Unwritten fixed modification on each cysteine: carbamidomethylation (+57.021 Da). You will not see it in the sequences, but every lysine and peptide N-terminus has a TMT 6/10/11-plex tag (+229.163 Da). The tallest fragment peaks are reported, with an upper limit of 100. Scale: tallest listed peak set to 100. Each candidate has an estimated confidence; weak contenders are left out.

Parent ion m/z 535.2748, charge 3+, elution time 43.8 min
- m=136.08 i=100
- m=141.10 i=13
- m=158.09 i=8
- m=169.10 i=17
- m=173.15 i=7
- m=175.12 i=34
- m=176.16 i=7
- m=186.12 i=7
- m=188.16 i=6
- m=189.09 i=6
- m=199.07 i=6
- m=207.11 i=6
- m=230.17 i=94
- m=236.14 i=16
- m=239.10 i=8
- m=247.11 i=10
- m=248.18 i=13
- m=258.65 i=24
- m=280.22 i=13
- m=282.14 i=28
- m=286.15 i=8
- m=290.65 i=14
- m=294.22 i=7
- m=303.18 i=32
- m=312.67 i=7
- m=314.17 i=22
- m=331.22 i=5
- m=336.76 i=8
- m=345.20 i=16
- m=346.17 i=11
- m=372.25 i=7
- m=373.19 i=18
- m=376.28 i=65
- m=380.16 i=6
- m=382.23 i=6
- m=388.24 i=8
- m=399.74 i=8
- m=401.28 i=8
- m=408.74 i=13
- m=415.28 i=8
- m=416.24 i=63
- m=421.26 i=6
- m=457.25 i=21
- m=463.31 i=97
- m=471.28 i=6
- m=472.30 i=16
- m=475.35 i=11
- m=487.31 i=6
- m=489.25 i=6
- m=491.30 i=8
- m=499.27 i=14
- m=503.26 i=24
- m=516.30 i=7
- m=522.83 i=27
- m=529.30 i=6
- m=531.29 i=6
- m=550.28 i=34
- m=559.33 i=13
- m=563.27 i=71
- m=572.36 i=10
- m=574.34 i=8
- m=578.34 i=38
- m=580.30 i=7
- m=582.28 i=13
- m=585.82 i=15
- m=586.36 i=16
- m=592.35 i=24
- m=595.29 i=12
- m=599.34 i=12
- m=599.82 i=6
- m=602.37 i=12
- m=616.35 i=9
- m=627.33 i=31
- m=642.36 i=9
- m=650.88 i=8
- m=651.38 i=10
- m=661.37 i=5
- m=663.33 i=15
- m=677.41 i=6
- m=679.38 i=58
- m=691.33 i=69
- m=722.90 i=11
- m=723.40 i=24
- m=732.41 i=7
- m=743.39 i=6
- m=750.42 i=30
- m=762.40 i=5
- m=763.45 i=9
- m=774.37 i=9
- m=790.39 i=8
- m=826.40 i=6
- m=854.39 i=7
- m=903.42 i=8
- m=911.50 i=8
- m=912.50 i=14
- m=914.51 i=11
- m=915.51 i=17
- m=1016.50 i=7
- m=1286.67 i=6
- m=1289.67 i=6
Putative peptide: DAM(+15.99)QYASESK (high, 99%)
Elemental formula: C62[13C]8H112N14[15N]2O24S; Calculated monoisotopic mass: 1602.7965 Da; Error: +3.8 ppm; Matched intensity: 46%; Bond coverage: 9 of 9; Order taken from the database: none
Fragment ions: Y immonium = 136.08, tag ion = 230.17, b_1 = 345.20, y_1 = 376.28, a_2 = 388.24, b_2 = 416.24, y_2 = 463.31, b_3-CH4SO = 499.27, b_3 = 563.27, y_3-H2O = 574.34, y_3 = 592.35, b_4-CH4SO = 627.33, y_4-H2O = 661.37, a_4 = 663.33, y_4 = 679.38, b_4 = 691.33, y_5-H2O = 732.41, y_5 = 750.42, b_5-CH4SO = 790.39, a_5 = 826.40, b_5 = 854.39
Likely co-fragmented peptide: KLENEVEQR/3 at m/z 534.98, with y_1 = 175.12, y_2 = 303.18, y_4 = 531.29, y_6 = 774.37, y_7 = 903.42, y_8 = 1016.50

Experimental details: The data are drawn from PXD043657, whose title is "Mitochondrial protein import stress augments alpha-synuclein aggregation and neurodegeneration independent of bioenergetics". Sampled organism(s): Mus musculus. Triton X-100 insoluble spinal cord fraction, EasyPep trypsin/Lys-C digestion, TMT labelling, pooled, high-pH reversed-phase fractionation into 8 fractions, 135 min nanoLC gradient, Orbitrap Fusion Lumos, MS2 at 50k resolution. enzyme=trypsin. Tandem mass spectra were obtained on Orbitrap Fusion Lumos.